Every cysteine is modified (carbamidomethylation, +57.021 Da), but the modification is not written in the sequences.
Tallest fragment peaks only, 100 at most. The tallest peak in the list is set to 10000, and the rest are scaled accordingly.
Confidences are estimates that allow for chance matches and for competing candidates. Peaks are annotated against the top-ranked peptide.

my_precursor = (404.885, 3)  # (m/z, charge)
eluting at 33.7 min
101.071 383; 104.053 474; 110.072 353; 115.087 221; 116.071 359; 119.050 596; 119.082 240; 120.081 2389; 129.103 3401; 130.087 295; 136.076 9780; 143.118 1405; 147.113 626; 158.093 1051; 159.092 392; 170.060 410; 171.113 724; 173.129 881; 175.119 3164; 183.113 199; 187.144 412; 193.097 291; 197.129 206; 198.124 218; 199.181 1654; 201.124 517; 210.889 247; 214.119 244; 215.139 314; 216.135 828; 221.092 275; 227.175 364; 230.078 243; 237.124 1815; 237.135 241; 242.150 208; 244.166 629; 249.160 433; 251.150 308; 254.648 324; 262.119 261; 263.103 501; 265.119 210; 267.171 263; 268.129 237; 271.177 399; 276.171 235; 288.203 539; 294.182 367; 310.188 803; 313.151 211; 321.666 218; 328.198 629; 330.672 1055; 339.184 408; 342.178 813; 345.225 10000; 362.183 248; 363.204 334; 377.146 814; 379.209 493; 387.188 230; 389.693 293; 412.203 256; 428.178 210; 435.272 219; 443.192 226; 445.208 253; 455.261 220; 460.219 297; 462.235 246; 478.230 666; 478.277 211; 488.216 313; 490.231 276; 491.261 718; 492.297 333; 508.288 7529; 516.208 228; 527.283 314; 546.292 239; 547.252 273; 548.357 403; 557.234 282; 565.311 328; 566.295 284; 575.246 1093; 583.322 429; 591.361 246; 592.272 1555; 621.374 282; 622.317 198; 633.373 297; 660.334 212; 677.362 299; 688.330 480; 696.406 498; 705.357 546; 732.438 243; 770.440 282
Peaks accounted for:
- 175.12: y1 +R
- 288.20: y2 +I
- 345.23: y3 +G
- 508.29: y4 +Y
- 254.65: y4++
- 621.37: y5 +L
- 216.14: b2 +SK
- 363.20: b3 +F
- 478.23: b4 +D
- 592.27: b5 +N
- 705.36: b6 +L
- 158.09: y1-NH3
- 271.18: y2-NH3
- 328.20: y3-NH3
- 491.26: y4-NH3
- 198.12: b2-H2O
- 460.22: b4-H2O
- 575.25: b5-NH3
- 688.33: b6-NH3
- 677.36: a6
- 143.12: int(GI-CO)
- 171.11: int(GI)
- 193.10: int(YG-CO)
- 221.09: int(YG)
- 230.08: int(DN)
- 263.10: int(FD)
- 276.17: int(KF)
- 377.15: int(FDN)
- 490.23: int(FDNL)
- 120.08: immonium F
- 136.08: immonium Y
Peptide: SKFDNLYGIR 0.98
Share of listed intensity explained: 62%
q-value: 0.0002
Stretches of unproven order: S1-K2

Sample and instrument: The material is from Actinia fragacea. Recorded for this sample: extract: SDT buffer protein extract, trypsin digest. Protein digestion was performed with trypsin. Peptides were fragmented with HCD and the spectra were recorded on Q Exactive HF.